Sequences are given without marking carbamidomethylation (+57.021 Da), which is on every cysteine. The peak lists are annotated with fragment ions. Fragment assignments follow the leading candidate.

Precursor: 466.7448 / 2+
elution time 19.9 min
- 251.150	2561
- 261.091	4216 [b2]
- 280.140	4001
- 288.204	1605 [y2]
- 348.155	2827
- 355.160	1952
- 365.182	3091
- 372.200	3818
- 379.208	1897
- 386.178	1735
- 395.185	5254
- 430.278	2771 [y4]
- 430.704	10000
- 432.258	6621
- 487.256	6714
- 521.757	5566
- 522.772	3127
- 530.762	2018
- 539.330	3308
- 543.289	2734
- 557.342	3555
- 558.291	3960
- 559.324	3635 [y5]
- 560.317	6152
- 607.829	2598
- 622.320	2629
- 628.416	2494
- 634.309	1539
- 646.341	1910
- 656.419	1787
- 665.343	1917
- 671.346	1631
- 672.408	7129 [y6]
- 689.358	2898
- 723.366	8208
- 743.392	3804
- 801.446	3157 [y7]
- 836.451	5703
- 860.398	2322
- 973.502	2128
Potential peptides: {"MELEAALR": 0.99}
Formula: C39H69N11O13S
Monoisotopic mass: 931.4797 Da
Mass error: -5.0 ppm
Matched intensity: 16%
Bonds covered: 5 of 7
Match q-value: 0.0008
Order not fixed by the main ion series: L7-R8
Probably co-isolated: HLGHQSEALSIEQGSLR [z=4] - b2 251.150 | y4 432.258 | y5 560.317 | y6 689.358 | b8 860.398

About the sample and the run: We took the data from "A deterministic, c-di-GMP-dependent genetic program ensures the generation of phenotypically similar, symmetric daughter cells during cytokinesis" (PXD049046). Organism: Myxococcus xanthus. The sample: material: cells; treatment: biotin 100 µM and cephalexin 35 µg/ml; time: 4 h; medium: 1% CTT liquid medium; extract: streptavidin enrichment of biotinylated proteins, on-bead tryptic digest. Digestion: trypsin. Which instrument and fragmentation? Orbitrap Exploris 480 and HCD.